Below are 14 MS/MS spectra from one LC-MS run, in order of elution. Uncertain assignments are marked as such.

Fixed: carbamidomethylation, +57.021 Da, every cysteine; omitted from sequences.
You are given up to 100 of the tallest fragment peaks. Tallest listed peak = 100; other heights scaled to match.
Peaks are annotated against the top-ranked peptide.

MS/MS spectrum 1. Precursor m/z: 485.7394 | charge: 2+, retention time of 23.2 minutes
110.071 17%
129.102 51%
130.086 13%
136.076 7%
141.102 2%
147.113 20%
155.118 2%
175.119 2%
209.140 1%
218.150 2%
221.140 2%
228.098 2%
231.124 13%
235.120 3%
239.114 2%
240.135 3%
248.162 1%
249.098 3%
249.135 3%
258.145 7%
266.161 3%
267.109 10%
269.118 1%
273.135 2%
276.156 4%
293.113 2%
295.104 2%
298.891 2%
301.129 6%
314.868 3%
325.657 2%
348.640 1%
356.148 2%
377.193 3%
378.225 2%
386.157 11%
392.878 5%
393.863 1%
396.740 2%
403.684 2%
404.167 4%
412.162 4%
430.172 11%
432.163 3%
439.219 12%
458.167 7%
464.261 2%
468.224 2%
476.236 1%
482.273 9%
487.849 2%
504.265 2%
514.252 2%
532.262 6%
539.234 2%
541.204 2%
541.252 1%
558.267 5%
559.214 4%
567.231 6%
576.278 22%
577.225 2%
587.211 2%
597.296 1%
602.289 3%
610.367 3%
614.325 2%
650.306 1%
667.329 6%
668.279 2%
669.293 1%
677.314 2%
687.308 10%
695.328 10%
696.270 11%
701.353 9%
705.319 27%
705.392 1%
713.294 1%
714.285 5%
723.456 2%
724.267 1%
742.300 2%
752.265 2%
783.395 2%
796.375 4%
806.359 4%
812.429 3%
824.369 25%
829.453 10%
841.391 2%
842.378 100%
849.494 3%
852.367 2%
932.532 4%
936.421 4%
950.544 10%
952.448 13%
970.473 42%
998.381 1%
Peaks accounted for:
147.113 → y1
276.156 → y2
439.219 → y3
576.278 → y4
705.319 → y5
842.378 → y6
266.161 → b2
532.262 → b4
695.328 → b5
824.369 → b6
129.102 → y1-H2O
130.086 → y1-NH3
258.145 → y2-H2O
558.267 → y4-H2O
687.308 → y5-H2O
249.135 → b2-NH3
377.193 → b3-H2O
514.252 → b4-H2O
677.314 → b5-H2O
806.359 → b6-H2O
403.684 → b6-H2O++
504.265 → a4
667.329 → a5
796.375 → a6
970.473 → precursor
239.114 → internal HE-CO
249.098 → internal HE-H2O
267.109 → internal HE
273.135 → internal HY-CO
293.113 → internal YE
301.129 → internal HY
386.157 → internal HEH-H2O
404.167 → internal HEH
412.162 → internal EHY-H2O
430.172 → internal EHY
559.214 → internal EHYE
567.231 → internal HEHY
110.071 → H immonium
136.076 → Y immonium
Match: KHEHYEK
Assignment confidence: 0.99

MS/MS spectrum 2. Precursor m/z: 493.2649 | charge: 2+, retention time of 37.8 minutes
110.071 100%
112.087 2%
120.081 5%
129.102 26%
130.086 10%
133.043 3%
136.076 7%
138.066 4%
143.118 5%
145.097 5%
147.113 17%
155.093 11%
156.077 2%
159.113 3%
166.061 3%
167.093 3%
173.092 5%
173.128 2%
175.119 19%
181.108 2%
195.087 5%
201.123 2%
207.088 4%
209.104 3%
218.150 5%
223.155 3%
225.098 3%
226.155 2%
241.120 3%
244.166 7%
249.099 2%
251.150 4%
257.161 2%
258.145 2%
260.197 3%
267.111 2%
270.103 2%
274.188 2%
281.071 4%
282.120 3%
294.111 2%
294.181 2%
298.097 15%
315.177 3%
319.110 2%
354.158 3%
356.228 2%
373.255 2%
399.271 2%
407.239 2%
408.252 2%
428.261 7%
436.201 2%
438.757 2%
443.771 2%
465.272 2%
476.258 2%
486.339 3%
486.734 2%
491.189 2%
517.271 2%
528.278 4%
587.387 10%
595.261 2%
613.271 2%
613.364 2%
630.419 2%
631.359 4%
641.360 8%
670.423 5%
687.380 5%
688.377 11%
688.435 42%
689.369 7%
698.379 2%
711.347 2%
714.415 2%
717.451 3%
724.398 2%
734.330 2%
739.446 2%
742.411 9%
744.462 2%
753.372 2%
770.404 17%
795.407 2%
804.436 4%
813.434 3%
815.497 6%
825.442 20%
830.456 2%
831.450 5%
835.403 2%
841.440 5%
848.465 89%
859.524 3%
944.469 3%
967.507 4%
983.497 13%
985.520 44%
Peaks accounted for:
175.119 → y1
274.188 → y2
373.255 → y3
486.339 → y4
587.387 → y5
688.435 → y6
848.465 → y7
298.097 → b2
613.271 → b5
257.161 → y2-NH3
356.228 → y3-NH3
670.423 → y6-H2O
830.456 → y7-H2O
595.261 → b5-H2O
270.103 → a2
985.520 → precursor
110.071 → H immonium
112.087 → R-NH3 immonium
133.043 → C(cam) immonium
Match: HCTTIVVR
Assignment confidence: 0.99

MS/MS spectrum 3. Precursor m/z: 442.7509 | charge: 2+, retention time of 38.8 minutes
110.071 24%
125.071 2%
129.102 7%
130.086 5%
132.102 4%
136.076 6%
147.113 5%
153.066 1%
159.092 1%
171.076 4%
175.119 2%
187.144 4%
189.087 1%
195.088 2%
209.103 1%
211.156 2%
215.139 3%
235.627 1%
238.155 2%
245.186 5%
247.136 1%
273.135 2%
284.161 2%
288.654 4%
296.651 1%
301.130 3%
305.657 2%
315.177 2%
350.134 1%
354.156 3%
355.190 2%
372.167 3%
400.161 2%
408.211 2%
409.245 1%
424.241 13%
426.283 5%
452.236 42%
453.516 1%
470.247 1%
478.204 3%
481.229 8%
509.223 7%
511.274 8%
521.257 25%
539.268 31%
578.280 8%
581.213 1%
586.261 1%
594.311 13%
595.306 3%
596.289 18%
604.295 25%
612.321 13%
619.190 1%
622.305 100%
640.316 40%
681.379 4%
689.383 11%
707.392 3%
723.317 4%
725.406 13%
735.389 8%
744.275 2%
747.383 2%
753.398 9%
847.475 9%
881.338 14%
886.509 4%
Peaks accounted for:
132.102 → y1
245.186 → y2
315.177 → b3
452.236 → b4
539.268 → b5
640.316 → b6
753.398 → b7
521.257 → b5-H2O
622.305 → b6-H2O
735.389 → b7-H2O
424.241 → a4
511.274 → a5
612.321 → a6
725.406 → a7
171.076 → internal ST-H2O
187.144 → internal TL-CO
189.087 → internal ST
215.139 → internal TL
110.071 → H immonium
Match: RGTHSTLL
Assignment confidence: 0.95

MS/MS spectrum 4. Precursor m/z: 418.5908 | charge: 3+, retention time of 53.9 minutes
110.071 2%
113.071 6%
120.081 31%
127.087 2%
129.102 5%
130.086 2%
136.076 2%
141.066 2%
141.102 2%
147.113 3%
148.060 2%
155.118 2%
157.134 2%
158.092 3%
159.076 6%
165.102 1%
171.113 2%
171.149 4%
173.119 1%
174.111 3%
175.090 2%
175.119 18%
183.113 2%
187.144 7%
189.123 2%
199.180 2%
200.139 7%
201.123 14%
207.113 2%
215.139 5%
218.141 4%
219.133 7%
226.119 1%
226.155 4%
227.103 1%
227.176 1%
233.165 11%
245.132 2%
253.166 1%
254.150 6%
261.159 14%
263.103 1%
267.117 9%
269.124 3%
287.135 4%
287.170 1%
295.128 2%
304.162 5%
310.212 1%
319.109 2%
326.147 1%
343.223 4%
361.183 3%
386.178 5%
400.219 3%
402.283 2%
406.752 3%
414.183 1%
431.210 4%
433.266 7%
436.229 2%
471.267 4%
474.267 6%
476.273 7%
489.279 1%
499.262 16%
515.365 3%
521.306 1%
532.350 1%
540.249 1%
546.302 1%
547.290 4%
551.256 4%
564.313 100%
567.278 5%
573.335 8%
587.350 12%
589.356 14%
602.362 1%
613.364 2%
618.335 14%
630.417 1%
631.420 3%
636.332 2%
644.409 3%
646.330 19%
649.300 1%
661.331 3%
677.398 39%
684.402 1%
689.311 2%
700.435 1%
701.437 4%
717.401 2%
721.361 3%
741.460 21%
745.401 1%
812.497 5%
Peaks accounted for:
147.113 → y1
402.283 → y3
515.365 → y4
644.409 → y5
741.460 → y6
812.497 → y7
406.752 → y7++
129.102 → y1-H2O
130.086 → y1-NH3
200.139 → a2
Match: NITLAPEIVRK
Assignment confidence: 0.80

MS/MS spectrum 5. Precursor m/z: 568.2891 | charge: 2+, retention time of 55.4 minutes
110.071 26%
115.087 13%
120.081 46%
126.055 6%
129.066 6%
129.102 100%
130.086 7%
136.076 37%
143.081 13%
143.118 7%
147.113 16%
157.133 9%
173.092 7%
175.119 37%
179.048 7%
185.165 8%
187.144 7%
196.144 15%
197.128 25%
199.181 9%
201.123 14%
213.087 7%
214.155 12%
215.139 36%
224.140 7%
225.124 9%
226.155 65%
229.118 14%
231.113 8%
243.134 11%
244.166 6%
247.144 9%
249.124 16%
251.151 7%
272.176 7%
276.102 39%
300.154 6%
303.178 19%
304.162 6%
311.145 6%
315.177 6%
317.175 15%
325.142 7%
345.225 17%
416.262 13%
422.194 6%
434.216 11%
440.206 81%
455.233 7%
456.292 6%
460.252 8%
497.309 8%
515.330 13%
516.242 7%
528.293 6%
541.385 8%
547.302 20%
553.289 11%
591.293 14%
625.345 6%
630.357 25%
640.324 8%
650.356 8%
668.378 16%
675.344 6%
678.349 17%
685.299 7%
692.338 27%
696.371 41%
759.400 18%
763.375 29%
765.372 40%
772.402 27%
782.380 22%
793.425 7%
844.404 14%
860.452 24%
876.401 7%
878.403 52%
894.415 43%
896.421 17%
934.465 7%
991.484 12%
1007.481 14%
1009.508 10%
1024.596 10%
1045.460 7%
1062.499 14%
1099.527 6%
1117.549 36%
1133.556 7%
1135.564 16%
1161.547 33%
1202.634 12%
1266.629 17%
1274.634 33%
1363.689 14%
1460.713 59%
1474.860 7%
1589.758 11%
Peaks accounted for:
175.119 → y1
345.225 → y3
460.252 → y4
591.293 → y5
692.338 → y6
763.375 → y7
878.403 → y8
991.484 → y9
143.081 → b2
115.087 → a2
1133.556 → precursor
Match: AALDATMDLGR picked at isotope +2
Assignment confidence: 0.90

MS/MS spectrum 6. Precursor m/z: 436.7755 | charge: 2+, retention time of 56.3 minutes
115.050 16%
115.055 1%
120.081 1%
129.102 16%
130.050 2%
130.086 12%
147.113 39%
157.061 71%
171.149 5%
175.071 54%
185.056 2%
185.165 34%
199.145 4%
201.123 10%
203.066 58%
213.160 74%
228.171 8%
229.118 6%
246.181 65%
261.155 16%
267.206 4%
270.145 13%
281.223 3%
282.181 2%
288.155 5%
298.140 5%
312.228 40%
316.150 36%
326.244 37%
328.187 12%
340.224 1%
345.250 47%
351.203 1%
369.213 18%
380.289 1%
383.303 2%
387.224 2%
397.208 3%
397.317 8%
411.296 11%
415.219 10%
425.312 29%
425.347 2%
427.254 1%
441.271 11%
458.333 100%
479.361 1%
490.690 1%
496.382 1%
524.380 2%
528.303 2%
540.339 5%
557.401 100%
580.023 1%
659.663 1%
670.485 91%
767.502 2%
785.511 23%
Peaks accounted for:
147.113 → y1
246.181 → y2
345.250 → y3
458.333 → y4
557.401 → y5
670.485 → y6
785.511 → y7
203.066 → b2
316.150 → b3
415.219 → b4
528.303 → b5
129.102 → y1-H2O
130.086 → y1-NH3
228.171 → y2-H2O
767.502 → y7-H2O
185.056 → b2-H2O
298.140 → b3-H2O
397.208 → b4-H2O
175.071 → a2
288.155 → a3
387.224 → a4
171.149 → internal VV-CO
185.165 → internal LV-CO
199.145 → internal VV
201.123 → internal DL-CO
213.160 → internal LV
229.118 → internal DL
312.228 → internal VIV
326.244 → internal LVI
328.187 → internal DLV
411.296 → internal VIVV
425.312 → internal LVIV
441.271 → internal DLVI
Match: SDLVIVVK
Assignment confidence: 0.99

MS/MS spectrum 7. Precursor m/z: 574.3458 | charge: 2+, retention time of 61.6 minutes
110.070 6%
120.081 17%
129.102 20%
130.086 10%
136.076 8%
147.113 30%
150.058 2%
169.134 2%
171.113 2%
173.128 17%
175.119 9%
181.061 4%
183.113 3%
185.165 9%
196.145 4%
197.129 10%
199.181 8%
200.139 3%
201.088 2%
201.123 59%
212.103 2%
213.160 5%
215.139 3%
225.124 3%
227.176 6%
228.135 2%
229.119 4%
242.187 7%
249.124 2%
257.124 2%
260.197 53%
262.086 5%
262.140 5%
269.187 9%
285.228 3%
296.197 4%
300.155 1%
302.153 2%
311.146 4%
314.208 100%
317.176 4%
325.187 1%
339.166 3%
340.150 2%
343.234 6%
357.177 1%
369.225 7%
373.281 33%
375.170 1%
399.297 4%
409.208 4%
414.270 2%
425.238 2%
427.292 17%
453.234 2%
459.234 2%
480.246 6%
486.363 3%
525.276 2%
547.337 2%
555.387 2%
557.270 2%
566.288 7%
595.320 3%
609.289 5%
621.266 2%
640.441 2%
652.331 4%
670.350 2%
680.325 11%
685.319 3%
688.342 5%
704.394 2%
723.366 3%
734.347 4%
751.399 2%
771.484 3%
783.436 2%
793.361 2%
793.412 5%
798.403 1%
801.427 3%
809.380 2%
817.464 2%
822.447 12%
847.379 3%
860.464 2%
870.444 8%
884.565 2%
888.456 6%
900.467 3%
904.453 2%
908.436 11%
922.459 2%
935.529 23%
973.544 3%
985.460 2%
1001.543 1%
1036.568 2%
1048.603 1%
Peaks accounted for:
175.119 → y1
822.447 → y8
935.529 → y9
213.160 → b2
185.165 → a2
136.076 → Y immonium
Match: VIIGGSIYIGR
Assignment confidence: 0.30
Next best: VILGGIVTGYR [0.20]
More than one peptide fits the precursor and some of the fragments.

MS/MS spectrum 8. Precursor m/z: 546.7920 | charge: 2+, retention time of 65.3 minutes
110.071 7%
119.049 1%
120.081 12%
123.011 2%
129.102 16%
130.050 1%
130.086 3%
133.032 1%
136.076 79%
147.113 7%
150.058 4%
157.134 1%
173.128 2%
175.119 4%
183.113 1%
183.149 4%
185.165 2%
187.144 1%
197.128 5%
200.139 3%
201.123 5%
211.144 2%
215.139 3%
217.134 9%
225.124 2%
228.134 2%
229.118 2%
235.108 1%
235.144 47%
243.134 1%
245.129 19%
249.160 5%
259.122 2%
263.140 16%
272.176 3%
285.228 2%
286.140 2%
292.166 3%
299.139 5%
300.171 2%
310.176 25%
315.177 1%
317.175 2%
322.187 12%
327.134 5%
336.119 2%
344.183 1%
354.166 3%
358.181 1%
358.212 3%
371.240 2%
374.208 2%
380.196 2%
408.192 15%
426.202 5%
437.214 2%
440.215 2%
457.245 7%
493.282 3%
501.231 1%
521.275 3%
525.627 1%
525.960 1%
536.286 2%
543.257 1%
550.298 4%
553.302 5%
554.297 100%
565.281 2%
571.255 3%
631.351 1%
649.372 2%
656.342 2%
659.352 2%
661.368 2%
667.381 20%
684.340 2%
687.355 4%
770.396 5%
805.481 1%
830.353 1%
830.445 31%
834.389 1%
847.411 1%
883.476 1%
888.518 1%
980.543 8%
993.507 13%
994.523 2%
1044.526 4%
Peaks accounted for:
147.113 → y1
310.176 → y2
457.245 → y3
554.297 → y4
667.381 → y5
830.445 → y6
993.507 → y7
263.140 → b2
426.202 → b3
129.102 → y1-H2O
130.086 → y1-NH3
292.166 → y2-H2O
440.215 → y3-NH3
536.286 → y4-H2O
245.129 → b2-H2O
408.192 → b3-H2O
521.275 → b4-H2O
235.144 → a2
183.149 → internal LP-CO
211.144 → internal LP
299.139 → internal YY-CO
327.134 → internal YY
358.212 → internal LPF
374.208 → internal YLP
120.081 → F immonium
136.076 → Y immonium
Match: VYYLPFYK
Assignment confidence: 0.99

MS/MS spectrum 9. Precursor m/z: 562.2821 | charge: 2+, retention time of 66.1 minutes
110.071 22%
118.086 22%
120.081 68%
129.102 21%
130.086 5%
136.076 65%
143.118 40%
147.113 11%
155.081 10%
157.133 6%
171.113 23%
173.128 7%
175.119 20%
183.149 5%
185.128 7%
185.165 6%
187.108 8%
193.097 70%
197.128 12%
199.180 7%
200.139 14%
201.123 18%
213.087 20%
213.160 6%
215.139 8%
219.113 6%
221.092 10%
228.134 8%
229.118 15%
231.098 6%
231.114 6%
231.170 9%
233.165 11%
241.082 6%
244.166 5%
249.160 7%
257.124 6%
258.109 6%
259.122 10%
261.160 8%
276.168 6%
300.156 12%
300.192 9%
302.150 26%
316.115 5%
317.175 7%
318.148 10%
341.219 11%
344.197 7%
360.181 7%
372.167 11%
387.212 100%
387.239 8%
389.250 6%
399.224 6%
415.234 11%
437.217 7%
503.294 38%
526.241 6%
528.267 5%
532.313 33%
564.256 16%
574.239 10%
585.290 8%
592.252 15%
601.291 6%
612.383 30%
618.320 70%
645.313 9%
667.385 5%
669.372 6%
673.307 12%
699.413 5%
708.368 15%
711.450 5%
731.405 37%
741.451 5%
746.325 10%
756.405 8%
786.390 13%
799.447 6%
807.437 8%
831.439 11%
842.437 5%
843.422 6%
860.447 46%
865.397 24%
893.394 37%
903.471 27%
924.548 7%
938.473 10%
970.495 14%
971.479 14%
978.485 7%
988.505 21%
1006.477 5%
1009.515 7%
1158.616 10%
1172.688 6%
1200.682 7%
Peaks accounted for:
118.086 → y1
231.170 → y2
532.313 → y5
669.372 → y6
756.405 → y7
903.471 → y8
221.092 → b2
592.252 → b5
746.325 → b7
893.394 → b8
1006.477 → b9
213.160 → y2-H2O
574.239 → b5-H2O
193.097 → a2
564.256 → a5
865.397 → a8
978.485 → a9
302.150 → internal PGF
372.167 → internal FSH
415.234 → internal PGFL
110.071 → H immonium
120.081 → F immonium
136.076 → Y immonium
Match: GYFSHPGFLV
Assignment confidence: 0.99

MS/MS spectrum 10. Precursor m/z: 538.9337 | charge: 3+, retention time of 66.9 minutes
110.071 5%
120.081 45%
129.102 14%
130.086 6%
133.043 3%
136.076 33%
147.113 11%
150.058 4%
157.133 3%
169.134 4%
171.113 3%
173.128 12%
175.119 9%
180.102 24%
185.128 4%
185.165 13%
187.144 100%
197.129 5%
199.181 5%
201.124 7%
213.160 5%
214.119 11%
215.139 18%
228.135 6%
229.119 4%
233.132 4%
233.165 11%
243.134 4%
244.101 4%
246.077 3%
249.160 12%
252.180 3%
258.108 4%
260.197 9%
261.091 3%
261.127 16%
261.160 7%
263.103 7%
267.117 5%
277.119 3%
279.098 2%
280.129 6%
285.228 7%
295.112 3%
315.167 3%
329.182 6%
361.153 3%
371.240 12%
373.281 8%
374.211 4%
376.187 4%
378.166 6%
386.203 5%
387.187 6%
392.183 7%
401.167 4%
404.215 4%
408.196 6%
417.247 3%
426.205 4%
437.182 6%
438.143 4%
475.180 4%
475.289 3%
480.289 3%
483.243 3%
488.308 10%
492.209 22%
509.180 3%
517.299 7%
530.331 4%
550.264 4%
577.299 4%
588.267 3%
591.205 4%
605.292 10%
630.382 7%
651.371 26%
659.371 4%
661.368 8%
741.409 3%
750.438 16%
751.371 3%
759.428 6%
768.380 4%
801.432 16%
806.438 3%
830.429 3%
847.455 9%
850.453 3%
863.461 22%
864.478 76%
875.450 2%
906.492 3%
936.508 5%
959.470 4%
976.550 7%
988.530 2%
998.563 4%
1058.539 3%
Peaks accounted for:
147.113 → y1
404.215 → y3
517.299 → y4
630.382 → y5
759.428 → y6
906.492 → y7
201.124 → b2
361.153 → b3
129.102 → y1-H2O
130.086 → y1-NH3
386.203 → y3-H2O
387.187 → y3-NH3
741.409 → y6-H2O
173.128 → a2
120.081 → F immonium
133.043 → C(cam) immonium
136.076 → Y immonium
Match: SICYNAFELIQEK
Assignment confidence: 0.98

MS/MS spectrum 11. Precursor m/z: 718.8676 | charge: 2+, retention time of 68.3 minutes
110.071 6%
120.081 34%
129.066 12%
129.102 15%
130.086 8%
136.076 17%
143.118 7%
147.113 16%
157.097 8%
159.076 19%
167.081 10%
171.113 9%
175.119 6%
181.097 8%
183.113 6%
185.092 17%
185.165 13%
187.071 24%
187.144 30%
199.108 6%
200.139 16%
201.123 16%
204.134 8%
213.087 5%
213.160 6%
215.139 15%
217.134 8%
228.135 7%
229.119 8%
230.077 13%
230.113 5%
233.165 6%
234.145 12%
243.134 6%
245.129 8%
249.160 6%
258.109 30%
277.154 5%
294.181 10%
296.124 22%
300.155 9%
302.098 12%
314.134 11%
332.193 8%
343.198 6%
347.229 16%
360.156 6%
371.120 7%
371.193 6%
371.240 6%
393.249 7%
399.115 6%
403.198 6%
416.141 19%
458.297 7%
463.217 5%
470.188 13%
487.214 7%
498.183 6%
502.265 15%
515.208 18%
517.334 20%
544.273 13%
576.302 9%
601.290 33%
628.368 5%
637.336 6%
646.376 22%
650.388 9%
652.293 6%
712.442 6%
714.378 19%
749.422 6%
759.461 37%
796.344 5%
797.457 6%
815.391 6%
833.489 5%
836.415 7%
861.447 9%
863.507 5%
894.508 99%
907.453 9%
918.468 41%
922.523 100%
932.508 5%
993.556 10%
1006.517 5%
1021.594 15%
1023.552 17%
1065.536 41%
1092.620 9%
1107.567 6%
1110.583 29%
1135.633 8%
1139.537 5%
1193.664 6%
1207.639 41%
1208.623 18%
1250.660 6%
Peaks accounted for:
147.113 → y1
234.145 → y2
347.229 → y3
517.334 → y5
646.376 → y6
759.461 → y7
922.523 → y8
1021.594 → y9
1135.633 → y10
1250.660 → y11
187.071 → b2
302.098 → b3
416.141 → b4
515.208 → b5
129.102 → y1-H2O
130.086 → y1-NH3
628.368 → y6-H2O
399.115 → b4-NH3
498.183 → b5-NH3
159.076 → a2
487.214 → a5
300.155 → internal LEG
463.217 → internal YLEG
136.076 → Y immonium
Match: DADNVYLEGLLSK
Assignment confidence: 0.99

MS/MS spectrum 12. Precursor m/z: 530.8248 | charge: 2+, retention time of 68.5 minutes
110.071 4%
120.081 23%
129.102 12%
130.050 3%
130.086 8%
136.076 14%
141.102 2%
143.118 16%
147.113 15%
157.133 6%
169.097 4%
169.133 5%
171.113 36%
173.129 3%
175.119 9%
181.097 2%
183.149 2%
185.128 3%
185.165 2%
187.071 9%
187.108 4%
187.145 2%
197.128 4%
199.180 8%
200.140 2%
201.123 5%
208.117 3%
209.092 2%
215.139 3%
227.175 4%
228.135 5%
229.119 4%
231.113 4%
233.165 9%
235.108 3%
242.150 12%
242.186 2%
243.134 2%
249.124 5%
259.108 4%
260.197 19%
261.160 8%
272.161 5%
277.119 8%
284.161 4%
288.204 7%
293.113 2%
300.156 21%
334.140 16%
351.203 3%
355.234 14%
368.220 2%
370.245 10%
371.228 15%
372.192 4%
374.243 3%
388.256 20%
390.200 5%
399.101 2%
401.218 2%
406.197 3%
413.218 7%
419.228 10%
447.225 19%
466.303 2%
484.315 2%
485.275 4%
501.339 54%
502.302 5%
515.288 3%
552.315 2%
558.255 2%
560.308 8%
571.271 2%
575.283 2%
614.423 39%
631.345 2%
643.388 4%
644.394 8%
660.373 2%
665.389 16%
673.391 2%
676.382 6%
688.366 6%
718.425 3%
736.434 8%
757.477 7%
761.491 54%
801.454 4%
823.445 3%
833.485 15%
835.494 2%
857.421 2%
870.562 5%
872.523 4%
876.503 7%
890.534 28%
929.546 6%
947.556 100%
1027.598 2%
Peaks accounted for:
147.113 → y1
260.197 → y2
388.256 → y3
501.339 → y4
614.423 → y5
761.491 → y6
890.534 → y7
947.556 → y8
171.113 → b2
300.156 → b3
447.225 → b4
560.308 → b5
673.391 → b6
801.454 → b7
129.102 → y1-H2O
130.086 → y1-NH3
242.186 → y2-H2O
370.245 → y3-H2O
371.228 → y3-NH3
484.315 → y4-NH3
872.523 → y7-H2O
929.546 → y8-H2O
143.118 → a2
272.161 → a3
419.228 → a4
187.071 → internal GE
199.180 → internal IL-CO
227.175 → internal IL
233.165 → internal FI-CO
242.150 → internal LQ
249.124 → internal EF-CO
259.108 → internal EF-H2O
261.160 → internal FI
277.119 → internal EF
334.140 → internal GEF
355.234 → internal ILQ
372.192 → internal EFI-H2O
374.243 → internal FIL
390.200 → internal EFI
502.302 → internal FILQ
120.081 → F immonium
Match: LGEFILQLK
Assignment confidence: 0.99

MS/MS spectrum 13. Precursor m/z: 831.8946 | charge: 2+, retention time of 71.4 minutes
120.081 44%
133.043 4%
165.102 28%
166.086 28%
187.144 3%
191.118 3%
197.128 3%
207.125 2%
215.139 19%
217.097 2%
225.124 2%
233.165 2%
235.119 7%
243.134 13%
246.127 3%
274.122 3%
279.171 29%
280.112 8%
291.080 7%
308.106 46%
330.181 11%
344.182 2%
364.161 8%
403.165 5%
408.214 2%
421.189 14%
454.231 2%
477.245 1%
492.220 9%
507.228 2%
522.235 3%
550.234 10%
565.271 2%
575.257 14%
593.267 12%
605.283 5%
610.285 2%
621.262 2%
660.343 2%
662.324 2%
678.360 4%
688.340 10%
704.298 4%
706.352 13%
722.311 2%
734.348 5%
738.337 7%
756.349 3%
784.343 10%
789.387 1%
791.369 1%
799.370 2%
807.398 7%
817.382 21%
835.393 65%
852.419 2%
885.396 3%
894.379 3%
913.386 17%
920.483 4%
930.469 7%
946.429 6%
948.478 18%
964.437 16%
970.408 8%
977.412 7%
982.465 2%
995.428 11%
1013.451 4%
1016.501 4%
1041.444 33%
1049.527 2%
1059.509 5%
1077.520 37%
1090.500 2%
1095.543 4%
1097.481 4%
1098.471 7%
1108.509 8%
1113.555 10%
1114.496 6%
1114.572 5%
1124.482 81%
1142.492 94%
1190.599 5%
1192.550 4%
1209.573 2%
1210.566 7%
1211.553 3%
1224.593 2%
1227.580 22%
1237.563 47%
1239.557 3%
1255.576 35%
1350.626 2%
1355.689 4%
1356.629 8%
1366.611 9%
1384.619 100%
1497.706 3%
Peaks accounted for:
166.086 → y1
279.171 → y2
408.214 → y3
1016.501 → y9
1113.555 → y10
1355.689 → y12
308.106 → b2
421.189 → b3
550.234 → b4
784.343 → b6
913.386 → b7
970.408 → b8
1041.444 → b9
1142.492 → b10
1255.576 → b11
1384.619 → b12
1497.706 → b13
1095.543 → y10-H2O
1224.593 → y11-H2O
1124.482 → b10-H2O
1237.563 → b11-H2O
1366.611 → b12-H2O
280.112 → a2
522.235 → a4
756.349 → a6
885.396 → a7
1013.451 → a9
1114.496 → a10
1227.580 → a11
1356.629 → a12
187.144 → internal TI-CO
197.128 → internal TI-H2O
207.125 → internal PH-CO
215.139 → internal TI
225.124 → internal LE-H2O
235.119 → internal PH
243.134 → internal LE
246.127 → internal CL-CO
274.122 → internal CL
344.182 → internal TIE
364.161 → internal EPH
403.165 → internal CLE
477.245 → internal LEPH
492.220 → internal PHEGA
593.267 → internal PHEGAT
120.081 → F immonium
133.043 → C(cam) immonium
Match: FCLEPHEGATIELF
Assignment confidence: 0.99

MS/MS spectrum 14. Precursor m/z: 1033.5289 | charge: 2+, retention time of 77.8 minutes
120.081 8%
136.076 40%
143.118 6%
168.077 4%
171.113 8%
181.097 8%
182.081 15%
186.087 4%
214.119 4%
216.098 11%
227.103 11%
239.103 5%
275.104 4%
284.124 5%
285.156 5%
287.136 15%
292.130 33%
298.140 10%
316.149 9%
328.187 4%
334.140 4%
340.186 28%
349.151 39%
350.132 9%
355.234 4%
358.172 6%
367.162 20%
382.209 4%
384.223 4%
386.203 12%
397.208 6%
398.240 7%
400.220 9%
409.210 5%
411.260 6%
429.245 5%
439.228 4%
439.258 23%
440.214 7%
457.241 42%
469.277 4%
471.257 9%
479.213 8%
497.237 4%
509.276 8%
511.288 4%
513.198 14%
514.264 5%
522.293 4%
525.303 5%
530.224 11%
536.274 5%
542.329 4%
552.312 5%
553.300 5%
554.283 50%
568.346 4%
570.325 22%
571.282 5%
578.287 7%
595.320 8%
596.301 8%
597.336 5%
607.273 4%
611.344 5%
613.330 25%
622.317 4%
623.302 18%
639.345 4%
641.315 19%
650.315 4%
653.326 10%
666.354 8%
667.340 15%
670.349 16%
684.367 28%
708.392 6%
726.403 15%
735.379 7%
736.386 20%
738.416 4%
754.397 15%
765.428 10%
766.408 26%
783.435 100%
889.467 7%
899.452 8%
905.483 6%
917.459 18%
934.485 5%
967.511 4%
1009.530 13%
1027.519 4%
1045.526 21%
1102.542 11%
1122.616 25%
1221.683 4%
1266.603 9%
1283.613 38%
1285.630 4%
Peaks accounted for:
182.081 → y1
239.103 → y2
367.162 → y3
530.224 → y4
1283.613 → y11
171.113 → b2
386.203 → b4
457.241 → b5
570.325 → b6
684.367 → b7
783.435 → b8
1009.530 → b10
1122.616 → b11
1221.683 → b12
349.151 → y3-H2O
350.132 → y3-NH3
513.198 → y4-NH3
439.228 → b5-H2O
440.214 → b5-NH3
552.312 → b6-H2O
553.300 → b6-NH3
666.354 → b7-H2O
667.340 → b7-NH3
765.428 → b8-H2O
766.408 → b8-NH3
143.118 → a2
429.245 → a5
542.329 → a6
186.087 → internal QG
214.119 → internal NV
216.098 → internal SQ
227.103 → internal PE
287.136 → internal SQA
292.130 → internal YQ
298.140 → internal DSL-H2O
316.149 → internal DSL
328.187 → internal LVD
340.186 → internal PEL
398.240 → internal AINV
400.220 → internal SQAI
439.258 → internal VPEL
479.213 → internal DSLY
554.283 → internal PELVD
641.315 → internal PELVDS
136.076 → Y immonium
Match: AVSQAINVPELVDSLYQGY
Assignment confidence: 0.99

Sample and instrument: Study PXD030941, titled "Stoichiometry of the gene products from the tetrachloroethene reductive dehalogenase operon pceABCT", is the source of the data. Digestion enzyme: trypsin. What were the spectra measured on? Orbitrap Exploris 480.